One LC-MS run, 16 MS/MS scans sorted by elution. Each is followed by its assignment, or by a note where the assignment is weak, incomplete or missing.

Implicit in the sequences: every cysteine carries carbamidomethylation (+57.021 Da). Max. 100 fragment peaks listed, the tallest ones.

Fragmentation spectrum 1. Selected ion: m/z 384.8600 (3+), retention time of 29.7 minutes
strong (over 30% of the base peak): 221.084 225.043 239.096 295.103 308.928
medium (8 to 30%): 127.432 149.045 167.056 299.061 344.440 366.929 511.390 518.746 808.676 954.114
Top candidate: [Acetyl]-DHIVQQNEK (60%); or anything else (40%)
Precursor neutral mass: 1151.558 Da
Annotation: 295.103 (b2)

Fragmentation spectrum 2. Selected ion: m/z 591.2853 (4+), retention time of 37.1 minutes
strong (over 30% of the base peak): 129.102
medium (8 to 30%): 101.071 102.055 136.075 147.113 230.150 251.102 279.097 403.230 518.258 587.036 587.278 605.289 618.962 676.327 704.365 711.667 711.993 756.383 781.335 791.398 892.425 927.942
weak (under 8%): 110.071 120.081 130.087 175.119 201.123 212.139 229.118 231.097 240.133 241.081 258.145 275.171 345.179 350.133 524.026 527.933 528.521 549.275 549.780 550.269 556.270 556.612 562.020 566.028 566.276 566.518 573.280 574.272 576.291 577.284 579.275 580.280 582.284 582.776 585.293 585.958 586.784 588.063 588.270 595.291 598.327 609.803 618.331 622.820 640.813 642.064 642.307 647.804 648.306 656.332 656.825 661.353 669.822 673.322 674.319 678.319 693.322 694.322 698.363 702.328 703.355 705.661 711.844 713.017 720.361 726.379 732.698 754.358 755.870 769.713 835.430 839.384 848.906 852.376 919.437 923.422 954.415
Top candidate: TKDYASDAAQKTKDYASDGAQK (99%)
PTMs: none
Calculated monoisotopic mass: 2361.1084 Da
Error: +1.5 ppm
Backbone bonds with an ion: 19 of 21
Precursor neutral mass: 2361.112 Da
Order taken from the database: K11-T12, G19-A20
Annotation: 129.102 (y1-H2O); 711.667 (y20^3); 605.289 (y6); 251.102 (internal-DY-CO); 230.150 (b2); 927.942 (y18^2); 136.075 (immonium Y); 892.425 (y17^2); 279.097 (internal-DY); 147.113 (y1); 101.071 (immonium Q); 676.327 (y7); 518.258 (y5); 403.230 (y4); 781.335 (b7); 587.278 (y6-H2O); 587.036 (parent-NH3^4); 791.398 (y15^2); 618.962 (y18^3); 527.933 (y15^3); 566.276 (y16^3); 755.870 (y14^2); 656.332 (y12^2); 711.844 (y13-NH3^2); 212.139 (b2-H2O); 345.179 (b3); 720.361 (y13^2); 673.322 (y19^3); 839.384 (y8); 848.906 (y16^2); 350.133 (internal-DYA); 595.291 (y17^3); 586.784 (parent-H2O^4); 852.376 (b8); 919.437 (y18-NH3^2); 130.087 (y1-NH3); 588.270 (y6-NH3); 954.415 (y9); 258.145 (y2-NH3); 579.275 (b5); 648.306 (b6-H2O); 640.813 (b12^2); 275.171 (y2); 923.422 (b9); 754.358 (y21^3)

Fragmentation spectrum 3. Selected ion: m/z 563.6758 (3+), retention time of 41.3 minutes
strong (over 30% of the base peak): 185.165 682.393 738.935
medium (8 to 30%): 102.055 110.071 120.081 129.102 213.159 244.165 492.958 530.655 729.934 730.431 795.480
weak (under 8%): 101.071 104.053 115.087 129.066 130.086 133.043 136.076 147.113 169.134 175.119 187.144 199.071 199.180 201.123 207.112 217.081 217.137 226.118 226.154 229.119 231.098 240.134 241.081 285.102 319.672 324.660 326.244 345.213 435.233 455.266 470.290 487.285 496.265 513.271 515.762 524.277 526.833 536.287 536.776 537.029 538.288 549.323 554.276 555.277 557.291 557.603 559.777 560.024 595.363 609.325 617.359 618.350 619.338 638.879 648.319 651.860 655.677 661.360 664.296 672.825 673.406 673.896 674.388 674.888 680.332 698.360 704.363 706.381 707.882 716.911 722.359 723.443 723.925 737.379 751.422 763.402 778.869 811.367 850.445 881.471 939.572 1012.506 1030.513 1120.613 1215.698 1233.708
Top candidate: VILSSHLGRPKGVTPK (99%)
PTMs: none
Calculated monoisotopic mass: 1688.0097 Da
Error: -2.5 ppm
Backbone bonds with an ion: 10 of 15
Precursor neutral mass: 1688.006 Da
Order taken from the database: G8-V13
Annotation: 738.935 (y14^2); 185.165 (a2); 682.393 (y13^2); 213.159 (b2); 129.102 (y1-H2O); 492.958 (y14^3); 244.165 (y2); 795.480 (y15^2); 110.071 (immonium H); 730.431 (y14-H2O^2 M+1); 530.655 (y15^3); 729.934 (y14-H2O^2); 638.879 (y12^2); 201.123 (internal-LS); 595.363 (y11^2); 147.113 (y1); 455.266 (y13^3); 226.154 (y2-H2O); 526.833 (y10^2); 345.213 (y3); 939.572 (y9); 470.290 (y9^2); 326.244 (b3); 130.086 (y1-NH3)

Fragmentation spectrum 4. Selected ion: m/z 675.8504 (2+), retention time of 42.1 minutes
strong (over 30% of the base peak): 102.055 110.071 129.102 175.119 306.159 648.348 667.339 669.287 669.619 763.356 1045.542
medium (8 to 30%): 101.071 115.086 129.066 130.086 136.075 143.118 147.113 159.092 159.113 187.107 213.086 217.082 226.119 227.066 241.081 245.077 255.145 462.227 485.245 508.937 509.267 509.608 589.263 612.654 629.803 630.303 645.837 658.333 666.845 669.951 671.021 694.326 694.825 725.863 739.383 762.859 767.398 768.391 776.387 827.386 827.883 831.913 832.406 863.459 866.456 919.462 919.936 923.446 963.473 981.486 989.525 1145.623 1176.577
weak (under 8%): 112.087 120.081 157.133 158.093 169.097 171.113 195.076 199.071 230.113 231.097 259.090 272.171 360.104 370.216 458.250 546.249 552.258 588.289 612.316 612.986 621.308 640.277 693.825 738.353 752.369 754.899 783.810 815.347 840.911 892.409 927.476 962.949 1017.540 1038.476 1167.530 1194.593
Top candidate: GGVRDVGKFEMR (90%)
PTMs: none
Calculated monoisotopic mass: 1349.6874 Da
Error: -0.9 ppm
Backbone bonds with an ion: 5 of 11
Precursor neutral mass: 1349.686 Da
Order taken from the database: G1-R4, G7-E10
Annotation: 667.339 (parent-NH3^2); 102.055 (immonium E); 306.159 (y2); 1045.542 (b10); 175.119 (y1); 666.845 (parent-H2O^2); 866.456 (y7); 485.245 (b5); 1176.577 (b11); 963.473 (y8-H2O); 767.398 (y6); 981.486 (y8); 370.216 (b4); 112.087 (immonium R-NH3); 120.081 (immonium F); 1017.540 (a10); 158.093 (y1-NH3)

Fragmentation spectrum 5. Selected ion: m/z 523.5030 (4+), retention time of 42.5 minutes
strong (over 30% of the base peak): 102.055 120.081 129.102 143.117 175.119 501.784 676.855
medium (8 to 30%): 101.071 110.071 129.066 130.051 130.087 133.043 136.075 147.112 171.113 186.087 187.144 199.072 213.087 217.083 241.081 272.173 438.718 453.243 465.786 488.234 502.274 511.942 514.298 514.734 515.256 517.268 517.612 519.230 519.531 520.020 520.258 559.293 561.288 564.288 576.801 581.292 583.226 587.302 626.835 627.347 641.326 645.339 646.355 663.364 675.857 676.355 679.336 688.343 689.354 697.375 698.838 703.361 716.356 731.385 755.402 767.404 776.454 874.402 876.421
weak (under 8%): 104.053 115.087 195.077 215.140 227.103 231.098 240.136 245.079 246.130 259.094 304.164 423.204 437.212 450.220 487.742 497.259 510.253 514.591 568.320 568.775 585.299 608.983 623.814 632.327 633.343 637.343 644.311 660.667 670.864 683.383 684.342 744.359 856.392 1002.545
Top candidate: TTHIFGDCILETHSNAFK (90%)
PTMs: only the fixed ones
Calculated monoisotopic mass: 2089.9891 Da
Error: -3.0 ppm
Backbone bonds with an ion: 6 of 17
Precursor neutral mass: 2089.983 Da
Order taken from the database: T1-H3, F5-E11, H13-S14, N15-F17
Annotation: 129.102 (y1-H2O); 102.055 (immonium E); 120.081 (immonium F); 110.071 (immonium H); 515.256 (y9-NH3^2); 876.421 (y15^2); 703.361 (y6); 147.112 (y1); 133.043 (immonium C(cam)); 438.718 (y15^4); 453.243 (b4); 130.087 (y1-NH3); 240.136 (y4^2); 644.311 (b11^2)

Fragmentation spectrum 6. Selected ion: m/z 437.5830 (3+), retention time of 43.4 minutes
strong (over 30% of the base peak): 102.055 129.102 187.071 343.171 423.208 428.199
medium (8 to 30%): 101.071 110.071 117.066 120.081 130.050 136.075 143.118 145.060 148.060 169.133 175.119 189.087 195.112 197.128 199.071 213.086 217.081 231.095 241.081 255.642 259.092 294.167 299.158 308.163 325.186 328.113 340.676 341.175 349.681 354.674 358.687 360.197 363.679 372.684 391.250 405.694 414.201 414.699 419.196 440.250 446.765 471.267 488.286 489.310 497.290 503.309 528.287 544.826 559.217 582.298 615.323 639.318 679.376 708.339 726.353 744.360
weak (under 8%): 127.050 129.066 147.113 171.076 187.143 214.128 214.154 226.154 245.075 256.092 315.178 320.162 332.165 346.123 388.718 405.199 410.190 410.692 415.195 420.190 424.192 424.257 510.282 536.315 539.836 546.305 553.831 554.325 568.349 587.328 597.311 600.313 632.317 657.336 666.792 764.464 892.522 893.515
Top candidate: KPDVKPVQITEG (90%)
PTMs: none
Calculated monoisotopic mass: 1309.7242 Da
Error: +2.3 ppm
Backbone bonds with an ion: 8 of 11
Precursor neutral mass: 1309.727 Da
Order taken from the database: K1-P2, P6-V7, E11-G12
Annotation: 102.055 (immonium E); 187.071 (y2-H2O); 446.765 (b8^2); 341.175 (b3); 544.826 (b10-H2O^2); 440.250 (b4); 101.071 (immonium Q); 503.309 (b9^2); 553.831 (b10^2); 226.154 (b2); 764.464 (b7); 892.522 (b8); 568.349 (b5)

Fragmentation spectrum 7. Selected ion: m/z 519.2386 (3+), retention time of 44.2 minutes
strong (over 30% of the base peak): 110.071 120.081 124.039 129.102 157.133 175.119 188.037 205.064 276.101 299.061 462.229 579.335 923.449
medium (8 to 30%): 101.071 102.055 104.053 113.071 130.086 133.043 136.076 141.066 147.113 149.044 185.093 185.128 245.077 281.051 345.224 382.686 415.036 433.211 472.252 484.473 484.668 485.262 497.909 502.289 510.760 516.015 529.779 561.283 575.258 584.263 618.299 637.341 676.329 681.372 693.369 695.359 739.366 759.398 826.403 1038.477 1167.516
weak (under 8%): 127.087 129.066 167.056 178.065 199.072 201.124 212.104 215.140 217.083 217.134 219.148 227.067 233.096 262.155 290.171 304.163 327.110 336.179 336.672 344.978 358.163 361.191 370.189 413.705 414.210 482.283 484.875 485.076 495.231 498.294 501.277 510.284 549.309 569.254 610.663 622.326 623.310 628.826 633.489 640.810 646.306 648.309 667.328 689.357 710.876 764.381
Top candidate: GM[Oxidation]AIEDPSCPHGIR (99%)
PTMs: oxidation on M2
Calculated monoisotopic mass: 1554.6919 Da
Error: +1.3 ppm
Backbone bonds with an ion: 11 of 13
Precursor neutral mass: 1554.694 Da
Order taken from the database: G1-M2, G12-I13
Annotation: 462.229 (y8^2); 205.064 (b2); 579.335 (y5); 923.449 (y8); 276.101 (b3); 175.119 (y1); 110.071 (immonium H); 102.055 (immonium E); 584.263 (y10^2); 575.258 (y10-H2O^2); 141.066 (b2-CH4SO); 133.043 (immonium C(cam)); 739.366 (y6); 1038.477 (y9); 104.053 (immonium M); 826.403 (y7); 345.224 (y3); 1167.516 (y10); 676.329 (y12^2); 482.283 (y4); 640.810 (y11^2); 413.705 (y7^2); 290.171 (y5^2); 212.104 (b3-CH4SO); 370.189 (y6^2); 569.254 (b6-CH4SO); 358.163 (internal-IED)

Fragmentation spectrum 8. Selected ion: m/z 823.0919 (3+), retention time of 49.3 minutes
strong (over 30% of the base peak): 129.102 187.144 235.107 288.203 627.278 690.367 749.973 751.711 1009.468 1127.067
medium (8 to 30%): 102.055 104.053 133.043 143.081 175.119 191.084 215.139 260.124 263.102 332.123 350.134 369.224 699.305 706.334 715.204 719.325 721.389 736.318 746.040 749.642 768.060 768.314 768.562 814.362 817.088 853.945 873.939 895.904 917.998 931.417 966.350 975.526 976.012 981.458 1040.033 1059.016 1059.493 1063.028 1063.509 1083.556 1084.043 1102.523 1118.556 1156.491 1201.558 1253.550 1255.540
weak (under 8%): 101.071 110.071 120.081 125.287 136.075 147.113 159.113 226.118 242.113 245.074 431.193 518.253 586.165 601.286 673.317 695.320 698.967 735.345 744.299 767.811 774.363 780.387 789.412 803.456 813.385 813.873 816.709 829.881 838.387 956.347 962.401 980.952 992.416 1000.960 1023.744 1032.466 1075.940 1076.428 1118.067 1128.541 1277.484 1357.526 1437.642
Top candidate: TISSEDKPFNLRSRDPIYSNK (90%)
PTMs: none
Calculated monoisotopic mass: 2466.2503 Da
Error: +1.4 ppm
Backbone bonds with an ion: 9 of 20
Precursor neutral mass: 2466.254 Da
Order taken from the database: P8-D15, P16-N20
Annotation: 1127.067 (y19^2); 187.144 (a2); 751.711 (y19^3); 129.102 (y1-H2O); 215.139 (b2); 917.998 (y15^2); 817.088 (parent-H2O^3); 721.389 (y6); 873.939 (b15^2); 1083.556 (y18^2); 1118.556 (y19-NH3^2); 853.945 (y14^2); 102.055 (immonium E); 975.526 (y16^2); 1040.033 (y17^2); 789.412 (y20^3); 120.081 (immonium F); 1118.067 (y19-H2O^2); 147.113 (y1); 518.253 (b5); 136.075 (immonium Y)

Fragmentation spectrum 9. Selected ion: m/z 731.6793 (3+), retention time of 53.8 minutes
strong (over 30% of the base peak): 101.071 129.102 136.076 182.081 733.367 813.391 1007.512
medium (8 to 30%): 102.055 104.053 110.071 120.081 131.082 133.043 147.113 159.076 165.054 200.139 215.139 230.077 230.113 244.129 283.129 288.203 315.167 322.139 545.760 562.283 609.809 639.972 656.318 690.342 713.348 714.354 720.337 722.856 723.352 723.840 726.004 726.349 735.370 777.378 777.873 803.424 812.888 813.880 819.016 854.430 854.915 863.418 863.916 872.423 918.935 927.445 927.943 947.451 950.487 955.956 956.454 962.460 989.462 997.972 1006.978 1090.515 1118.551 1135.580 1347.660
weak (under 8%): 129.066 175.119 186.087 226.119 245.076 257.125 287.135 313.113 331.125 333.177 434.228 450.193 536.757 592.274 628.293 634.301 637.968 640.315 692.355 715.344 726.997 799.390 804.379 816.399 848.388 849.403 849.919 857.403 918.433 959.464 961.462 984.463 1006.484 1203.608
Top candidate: AKDYGSYAQGRINEATQGTY (90%)
PTMs: none
Calculated monoisotopic mass: 2192.0134 Da
Error: +1.2 ppm
Backbone bonds with an ion: 8 of 19
Precursor neutral mass: 2192.016 Da
Order taken from the database: A1-K2, Y4-E14
Annotation: 182.081 (y1); 136.076 (immonium Y); 101.071 (immonium Q); 863.916 (b16^2 M+1); 956.454 (b18^2 M+1); 283.129 (y2); 927.943 (b17^2 M+1); 322.139 (y3-H2O); 854.915 (b16-NH3^2); 200.139 (b2); 777.873 (y14-NH3^2); 726.004 (parent-NH3^3); 863.418 (b16^2); 102.055 (immonium E); 997.972 (b19-NH3^2); 812.888 (b15^2); 777.378 (b14^2); 955.956 (b18^2); 927.445 (b17^2); 1006.978 (b19^2 M+1); 315.167 (b3); 947.451 (b18-NH3^2); 918.935 (b17-NH3^2); 849.403 (y16-H2O^2); 257.125 (internal-AQG); 287.135 (internal-TQG); 804.379 (b15-NH3^2); 1006.484 (b19^2); 450.193 (y4-H2O); 918.433 (b17-H2O^2)

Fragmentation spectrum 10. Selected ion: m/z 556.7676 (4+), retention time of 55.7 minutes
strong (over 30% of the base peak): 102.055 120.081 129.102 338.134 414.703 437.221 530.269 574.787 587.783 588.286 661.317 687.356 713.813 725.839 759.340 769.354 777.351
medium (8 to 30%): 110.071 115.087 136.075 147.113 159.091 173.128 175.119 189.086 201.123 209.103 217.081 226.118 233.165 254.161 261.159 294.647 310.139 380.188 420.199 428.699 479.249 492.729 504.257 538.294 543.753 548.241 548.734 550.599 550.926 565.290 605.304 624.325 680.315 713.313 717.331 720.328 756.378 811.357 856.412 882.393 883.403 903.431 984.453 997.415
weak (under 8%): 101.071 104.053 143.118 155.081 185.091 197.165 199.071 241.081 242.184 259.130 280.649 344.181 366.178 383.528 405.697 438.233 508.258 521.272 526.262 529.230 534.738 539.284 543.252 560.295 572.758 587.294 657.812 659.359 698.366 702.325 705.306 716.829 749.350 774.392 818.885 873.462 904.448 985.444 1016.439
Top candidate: AHPGGPAVSEFDWGTGETPRR (99%)
PTMs: none
Calculated monoisotopic mass: 2223.0457 Da
Error: -2.0 ppm
Backbone bonds with an ion: 10 of 20
Precursor neutral mass: 2223.041 Da
Order taken from the database: A1-H2, P3-G5, W13-R20
Annotation: 588.286 (b7); 530.269 (y9^2); 769.354 (y13^2); 661.317 (y11^2); 120.081 (immonium F); 587.783 (y10^2); 102.055 (immonium E); 725.839 (y12^2); 687.356 (b8); 159.091 (immonium W); 209.103 (b2); 420.199 (b5); 175.119 (y1); 903.431 (b10); 226.118 (internal-GPA); 756.378 (b9-H2O); 110.071 (immonium H); 294.647 (b7^2); 717.331 (y12-NH3^2); 716.829 (y12-H2O^2); 818.885 (y14^2); 774.392 (b9); 659.359 (a8); 344.181 (b8^2); 259.130 (b6^2); 560.295 (a7)

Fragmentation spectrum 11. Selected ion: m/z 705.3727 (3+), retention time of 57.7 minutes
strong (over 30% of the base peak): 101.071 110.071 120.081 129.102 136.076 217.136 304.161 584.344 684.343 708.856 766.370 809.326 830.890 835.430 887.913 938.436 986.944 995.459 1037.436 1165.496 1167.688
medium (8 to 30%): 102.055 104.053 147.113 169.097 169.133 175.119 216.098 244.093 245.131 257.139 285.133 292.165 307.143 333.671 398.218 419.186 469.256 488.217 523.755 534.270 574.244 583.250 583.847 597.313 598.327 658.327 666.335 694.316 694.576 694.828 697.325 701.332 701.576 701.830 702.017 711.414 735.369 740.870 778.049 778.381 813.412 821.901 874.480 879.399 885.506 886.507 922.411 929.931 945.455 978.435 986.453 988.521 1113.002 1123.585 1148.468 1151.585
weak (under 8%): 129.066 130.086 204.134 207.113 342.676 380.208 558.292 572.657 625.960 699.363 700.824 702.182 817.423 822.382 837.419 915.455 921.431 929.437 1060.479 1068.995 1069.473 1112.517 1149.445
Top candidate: VRDNLIYNYKPTFGGTAGK (90%)
PTMs: none
Calculated monoisotopic mass: 2113.0956 Da
Error: +0.3 ppm
Backbone bonds with an ion: 8 of 18
Precursor neutral mass: 2113.096 Da
Order taken from the database: V1-L5, P11-A17
Annotation: 129.102 (y1-H2O); 120.081 (b2-NH3^2); 835.430 (y9); 136.076 (immonium Y); 1151.585 (b9); 711.414 (b6); 988.521 (b8); 147.113 (y1); 598.327 (b5); 874.480 (b7); 1123.585 (a9); 699.363 (parent-H2O^3); 204.134 (y2); 817.423 (y9-H2O); 130.086 (y1-NH3)
Likely also present: HFLAQSFNTNEDTAEKLRSPDDER [z=4] - 175.119 (y1); 285.133 (b2); 304.161 (y2); 398.218 (b3); 419.186 (y3); 469.256 (b4); 597.313 (b5); 684.343 (b6); 945.455 (b8)

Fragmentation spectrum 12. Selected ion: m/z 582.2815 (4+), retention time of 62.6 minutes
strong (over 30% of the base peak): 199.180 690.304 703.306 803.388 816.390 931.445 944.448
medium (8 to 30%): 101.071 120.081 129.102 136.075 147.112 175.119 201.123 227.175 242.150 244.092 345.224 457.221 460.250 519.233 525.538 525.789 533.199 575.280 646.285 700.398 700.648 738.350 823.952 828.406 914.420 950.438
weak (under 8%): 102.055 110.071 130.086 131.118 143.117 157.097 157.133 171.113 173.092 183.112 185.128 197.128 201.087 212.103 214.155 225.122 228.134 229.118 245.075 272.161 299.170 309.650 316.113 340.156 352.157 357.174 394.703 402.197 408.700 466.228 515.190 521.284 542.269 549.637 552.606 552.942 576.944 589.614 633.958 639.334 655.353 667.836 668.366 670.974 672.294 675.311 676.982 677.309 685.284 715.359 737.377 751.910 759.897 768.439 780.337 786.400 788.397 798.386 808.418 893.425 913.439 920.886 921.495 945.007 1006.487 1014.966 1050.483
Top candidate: ILAEDEPEKYQSHFSEYIK (90%)
PTMs: none
Calculated monoisotopic mass: 2325.1165 Da
Error: -8.4 ppm
Backbone bonds with an ion: 9 of 18
Precursor neutral mass: 2325.097 Da
Order taken from the database: D5-E6, P7-E8, K9-H13, S15-I18
Annotation: 199.180 (a2); 101.071 (immonium Q); 700.648 (y17^3); 129.102 (y1-H2O); 828.406 (y13^2); 147.112 (y1); 227.175 (b2); 950.438 (y15^2); 120.081 (immonium F); 738.350 (y18^3); 136.075 (immonium Y); 102.055 (immonium E); 110.071 (immonium H); 786.400 (y6); 130.086 (y1-NH3); 552.942 (y13^3 M+1); 1014.966 (y16^2); 676.982 (y16^3); 1050.483 (y17^2); 552.606 (y13^3); 715.359 (y11^2); 639.334 (y5); 633.958 (y15^3)

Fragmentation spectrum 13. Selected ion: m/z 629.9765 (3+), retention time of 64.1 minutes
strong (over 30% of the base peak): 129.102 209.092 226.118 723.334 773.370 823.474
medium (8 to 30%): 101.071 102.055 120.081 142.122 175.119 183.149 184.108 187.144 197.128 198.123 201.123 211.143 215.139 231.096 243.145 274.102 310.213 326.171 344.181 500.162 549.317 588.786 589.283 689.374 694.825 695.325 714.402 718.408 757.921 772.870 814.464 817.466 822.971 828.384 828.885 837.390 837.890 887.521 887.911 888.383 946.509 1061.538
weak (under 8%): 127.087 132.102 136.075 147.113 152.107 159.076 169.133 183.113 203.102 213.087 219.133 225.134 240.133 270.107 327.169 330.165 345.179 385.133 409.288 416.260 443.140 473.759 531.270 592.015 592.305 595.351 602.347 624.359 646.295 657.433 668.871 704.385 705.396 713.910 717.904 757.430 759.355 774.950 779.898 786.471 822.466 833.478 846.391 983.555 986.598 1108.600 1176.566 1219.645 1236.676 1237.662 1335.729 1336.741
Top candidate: LTEVGPDDDEKSWLQR (99%)
PTMs: none
Calculated monoisotopic mass: 1886.9010 Da
Error: +3.5 ppm
Backbone bonds with an ion: 14 of 15
Precursor neutral mass: 1886.908 Da
Order taken from the database: L14-Q15
Annotation: 723.334 (y12^2); 773.370 (y13^2 M+1); 187.144 (a2); 772.870 (y13^2); 197.128 (b2-H2O); 695.325 (y11^2 M+1); 326.171 (b3-H2O); 215.139 (b2); 946.509 (y7); 837.890 (y14^2 M+1); 694.825 (y11^2); 837.390 (y14^2); 828.885 (y14-NH3^2); 689.374 (y5); 887.911 (y15^2); 102.055 (immonium E); 1061.538 (y8); 828.384 (y14-H2O^2); 175.119 (y1); 589.283 (y9^2 M+1); 344.181 (b3); 588.786 (y9^2); 101.071 (immonium Q); 817.466 (y6); 531.270 (y8^2); 473.759 (y7^2); 270.107 (internal-GPD); 646.295 (y10^2); 345.179 (internal-EKS); 385.133 (internal-GPDD); 1176.566 (y9); 416.260 (y3); 443.140 (internal-PDDD); 602.347 (y4); 330.165 (internal-TEV)
Likely also present: TGDVTELQIGVK [z=2] - 147.113 (y1); 159.076 (b2); 274.102 (b3); 657.433 (y6); 786.471 (y7); 887.521 (y8)

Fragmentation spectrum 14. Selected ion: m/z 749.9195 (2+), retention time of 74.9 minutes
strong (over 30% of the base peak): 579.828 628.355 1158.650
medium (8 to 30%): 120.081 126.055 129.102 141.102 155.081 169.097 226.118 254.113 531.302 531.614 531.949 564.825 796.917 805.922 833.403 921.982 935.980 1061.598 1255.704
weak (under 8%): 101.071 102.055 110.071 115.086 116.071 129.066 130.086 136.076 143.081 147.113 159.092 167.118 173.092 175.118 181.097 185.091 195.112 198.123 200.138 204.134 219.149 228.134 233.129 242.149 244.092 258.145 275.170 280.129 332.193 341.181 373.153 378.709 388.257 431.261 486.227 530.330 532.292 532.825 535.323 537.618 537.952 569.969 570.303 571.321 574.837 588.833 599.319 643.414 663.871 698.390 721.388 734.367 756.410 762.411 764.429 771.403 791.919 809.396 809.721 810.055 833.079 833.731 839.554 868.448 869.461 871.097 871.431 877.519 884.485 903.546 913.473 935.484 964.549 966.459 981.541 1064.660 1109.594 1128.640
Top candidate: ATAPPPSLSAAFLQK (99%)
PTMs: none
Calculated monoisotopic mass: 1497.8191 Da
Error: +3.5 ppm
Backbone bonds with an ion: 11 of 14
Precursor neutral mass: 1497.824 Da
Order taken from the database: A1-T2, S9-A11
Annotation: 628.355 (y12^2); 579.828 (y11^2); 1158.650 (y11); 1061.598 (y10); 226.118 (b3-H2O); 129.102 (y1-H2O); 155.081 (b2-H2O); 1255.704 (y12); 120.081 (immonium F); 531.302 (y10^2); 141.102 (internal-AP-CO); 169.097 (internal-AP); 147.113 (y1); 101.071 (immonium Q); 195.112 (internal-PP); 115.086 (internal-AA-CO); 764.429 (y7); 663.871 (y13^2); 964.549 (y9); 275.170 (y2); 130.086 (y1-NH3); 167.118 (internal-PP-CO); 185.091 (internal-PS); 258.145 (y2-NH3); 341.181 (b4); 877.519 (y8); 173.092 (b2); 242.149 (internal-LQ); 535.323 (y4); 388.257 (y3); 143.081 (internal-AA)

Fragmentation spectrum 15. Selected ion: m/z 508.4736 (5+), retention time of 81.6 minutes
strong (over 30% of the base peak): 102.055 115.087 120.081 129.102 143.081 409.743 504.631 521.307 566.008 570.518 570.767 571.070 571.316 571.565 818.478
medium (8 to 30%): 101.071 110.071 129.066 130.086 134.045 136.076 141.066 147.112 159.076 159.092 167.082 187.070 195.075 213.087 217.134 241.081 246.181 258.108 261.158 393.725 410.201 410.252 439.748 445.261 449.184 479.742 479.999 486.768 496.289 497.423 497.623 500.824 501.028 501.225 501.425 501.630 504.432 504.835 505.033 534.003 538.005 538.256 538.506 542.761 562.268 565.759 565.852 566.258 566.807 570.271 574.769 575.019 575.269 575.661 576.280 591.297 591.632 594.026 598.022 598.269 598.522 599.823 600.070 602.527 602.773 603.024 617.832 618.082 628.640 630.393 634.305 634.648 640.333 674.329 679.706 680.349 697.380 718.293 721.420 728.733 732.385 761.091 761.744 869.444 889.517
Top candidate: AADPFAKKDWYDIKAPSLFQVK (99%)
PTMs: none
Calculated monoisotopic mass: 2537.3318 Da
Error: -0.1 ppm
Backbone bonds with an ion: 11 of 21
Precursor neutral mass: 2537.332 Da
Order taken from the database: A6-D12, I13-K14, S17-L18, F19-Q20
Annotation: 120.081 (immonium F); 129.102 (y1-H2O); 115.087 (a2); 143.081 (b2); 818.478 (y7); 409.743 (y7^2); 521.307 (y4); 159.092 (immonium W); 147.112 (y1); 761.091 (y19^3); 889.517 (y8); 101.071 (immonium Q); 130.086 (y1-NH3); 136.076 (immonium Y); 728.733 (y18^3); 721.420 (y6); 258.108 (b3); 565.852 (y10^2); 679.706 (y17^3); 261.158 (y4^2); 246.181 (y2); 445.261 (y8^2)

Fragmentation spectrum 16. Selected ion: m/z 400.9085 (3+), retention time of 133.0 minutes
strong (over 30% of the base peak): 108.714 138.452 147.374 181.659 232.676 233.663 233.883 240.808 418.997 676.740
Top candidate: RLVPVQVDFK (60%); or anything else (40%)
Precursor neutral mass: 1199.704 Da
Annotation: 233.663 (b4^2)

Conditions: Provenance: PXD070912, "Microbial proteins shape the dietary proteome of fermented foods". Metaproteomic survey of 17 fermented foods, each analysed in triplicate, to measure how much microbial protein contributes to the food proteome. This subset holds three tempeh runs. Experimental condition: material: tempeh; extract: SDS lysate, S-Trap tryptic peptides. The enzyme used for digestion was trypsin. The instrument in this experiment was Orbitrap Exploris 480; ions were fragmented by HCD.